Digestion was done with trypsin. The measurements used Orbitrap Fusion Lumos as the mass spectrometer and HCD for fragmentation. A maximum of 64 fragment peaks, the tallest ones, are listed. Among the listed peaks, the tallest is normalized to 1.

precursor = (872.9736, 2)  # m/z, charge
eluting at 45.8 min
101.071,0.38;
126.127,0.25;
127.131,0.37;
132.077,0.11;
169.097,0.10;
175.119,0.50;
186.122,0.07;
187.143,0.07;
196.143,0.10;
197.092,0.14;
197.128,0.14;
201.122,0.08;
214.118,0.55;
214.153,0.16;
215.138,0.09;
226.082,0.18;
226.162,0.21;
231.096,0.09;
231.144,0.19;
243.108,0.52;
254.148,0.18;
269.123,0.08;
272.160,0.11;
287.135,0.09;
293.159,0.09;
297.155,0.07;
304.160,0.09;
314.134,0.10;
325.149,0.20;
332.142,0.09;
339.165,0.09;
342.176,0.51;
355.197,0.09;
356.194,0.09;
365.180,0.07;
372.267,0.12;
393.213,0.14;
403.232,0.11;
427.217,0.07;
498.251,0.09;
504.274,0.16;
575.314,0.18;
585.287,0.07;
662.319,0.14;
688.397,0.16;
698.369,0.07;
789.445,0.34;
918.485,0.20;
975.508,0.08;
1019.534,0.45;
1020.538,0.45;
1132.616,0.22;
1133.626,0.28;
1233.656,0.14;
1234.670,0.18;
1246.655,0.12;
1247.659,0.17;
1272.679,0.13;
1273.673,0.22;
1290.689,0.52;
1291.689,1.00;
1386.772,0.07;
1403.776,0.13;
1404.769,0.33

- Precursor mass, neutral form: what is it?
  1743.933 Da, obtained as 2 × (m/z − 1.00728).

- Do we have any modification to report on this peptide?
  None to report.

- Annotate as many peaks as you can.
  175.119  y1 +R
304.160  y2 +E
403.232  y3 +V
504.274  y4 +T
575.314  y5 +A
688.397  y6 +L
789.445  y7 +T
918.485  y8 +E
1019.534  y9 +T
1132.616  y10 +L
1233.656  y11 +T
1290.689  y12 +G
1403.776  y13 +I
214.118  b2 +VN
342.176  b3 +Q
287.135  y2-17
1272.679  y12-18
1273.673  y12-17
197.092  b2-17
325.149  b3-17
186.122  a2
187.143  internal-TL-28
197.128  internal-TL-18
201.122  internal-TV
215.138  internal-TL
231.096  internal-TE
243.108  internal-NQ
254.148  internal-IGT-18
272.160  internal-IGT
314.134  internal-TET-18
332.142  internal-TET
356.194  internal-NQI
101.071  imm. Q
1020.538  y9 M+1
1133.626  y10 M+1
1234.670  y11 M+1

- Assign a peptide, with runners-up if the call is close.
  VNQIGTLTETLATVER
Match confidence: very high

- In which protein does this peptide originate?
  Enolase (eno, A0AA45R5H9), residues 338 to 353.